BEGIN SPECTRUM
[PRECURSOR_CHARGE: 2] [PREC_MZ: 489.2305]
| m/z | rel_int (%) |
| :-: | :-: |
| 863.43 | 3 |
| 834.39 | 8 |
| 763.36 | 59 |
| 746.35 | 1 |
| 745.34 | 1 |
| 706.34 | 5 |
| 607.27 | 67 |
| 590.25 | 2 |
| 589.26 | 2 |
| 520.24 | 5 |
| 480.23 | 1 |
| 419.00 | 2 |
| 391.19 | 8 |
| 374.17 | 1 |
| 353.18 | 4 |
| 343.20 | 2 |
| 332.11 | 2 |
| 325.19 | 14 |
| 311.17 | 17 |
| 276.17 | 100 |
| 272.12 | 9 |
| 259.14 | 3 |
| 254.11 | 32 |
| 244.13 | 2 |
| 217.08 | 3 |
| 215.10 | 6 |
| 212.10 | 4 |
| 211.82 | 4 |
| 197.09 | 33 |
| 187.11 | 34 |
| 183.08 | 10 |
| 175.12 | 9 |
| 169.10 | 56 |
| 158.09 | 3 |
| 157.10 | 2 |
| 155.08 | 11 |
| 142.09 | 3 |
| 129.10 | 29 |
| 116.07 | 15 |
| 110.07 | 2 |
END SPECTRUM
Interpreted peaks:
175.12 y1
276.17 y2
391.19 y3
520.24 y4
607.27 y5
706.34 y6
763.36 y7
834.39 y8
215.10 b2
272.12 b3
158.09 y1-NH3
259.14 y2-NH3
374.17 y3-NH3
589.26 y5-H2O
197.09 b2-H2O
254.11 b3-H2O
353.18 b4-H2O
116.07 a1
187.11 a2
244.13 a3
480.23 prec-H2O²⁺
129.10 GV-CO internal
157.10 GV internal
217.08 SE internal
332.11 SED internal
Peptide matches:
1. E(+14.02)AGVSEDTR [90%]
Modifications: methylation on E1 | Theoretical neutral mass: 976.4462 Da | Precursor error: +0.3 ppm | Explained intensity: 77% | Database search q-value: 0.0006 | Organism: Bacillus subtilis | Neutral mass: 976.446 Da | Order taken from the database: none

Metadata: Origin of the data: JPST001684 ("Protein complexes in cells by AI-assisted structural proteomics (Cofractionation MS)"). The sample was taken from Bacillus subtilis subsp. subtilis str. 168. The sample: strain: 168. Digest: trypsin. Acquired on Q Exactive.